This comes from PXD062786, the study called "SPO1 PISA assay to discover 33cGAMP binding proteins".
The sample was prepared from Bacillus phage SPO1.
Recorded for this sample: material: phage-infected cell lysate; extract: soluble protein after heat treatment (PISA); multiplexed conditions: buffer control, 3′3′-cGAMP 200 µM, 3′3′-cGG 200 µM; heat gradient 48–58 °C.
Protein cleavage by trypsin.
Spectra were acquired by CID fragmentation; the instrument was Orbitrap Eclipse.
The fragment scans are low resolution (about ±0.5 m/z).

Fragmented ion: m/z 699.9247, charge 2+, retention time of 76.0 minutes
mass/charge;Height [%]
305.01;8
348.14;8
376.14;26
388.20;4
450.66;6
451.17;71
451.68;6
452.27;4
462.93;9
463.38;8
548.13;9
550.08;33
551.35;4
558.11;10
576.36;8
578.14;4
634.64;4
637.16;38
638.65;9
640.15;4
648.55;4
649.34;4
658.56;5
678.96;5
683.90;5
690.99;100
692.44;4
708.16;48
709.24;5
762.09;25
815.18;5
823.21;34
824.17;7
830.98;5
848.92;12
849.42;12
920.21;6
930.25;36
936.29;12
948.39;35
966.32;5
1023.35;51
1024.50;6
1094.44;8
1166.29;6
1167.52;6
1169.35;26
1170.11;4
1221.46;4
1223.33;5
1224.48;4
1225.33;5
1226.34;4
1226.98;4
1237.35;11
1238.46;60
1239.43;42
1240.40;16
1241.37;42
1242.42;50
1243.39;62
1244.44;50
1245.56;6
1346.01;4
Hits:
1. [TMTpro]-ASLDASVK[TMTpro] (prob. 99%)
PTMs: a TMTpro tag on the N-terminus and a TMTpro tag on K8; Molecular formula: C49[13C]14H109N11[15N]4O19; Precursor mass error: -1.9 ppm; Matched intensity: 52%; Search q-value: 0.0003
Interpreted peaks:
451.17 → y1
550.08 → y2
637.16 → y3
708.16 → y4
823.21 → y5
936.29 → y6
1023.35 → y7
376.14 → b1
462.93 → b2
762.09 → b5
849.42 → b6
948.39 → b7
558.11 → b3-H2O
930.25 → b7-H2O
348.14 → a1
548.13 → a3
920.21 → a7
690.99 → precursor-H2O++
709.24 → y4 iso1
824.17 → y5 iso1
1024.50 → y7 iso1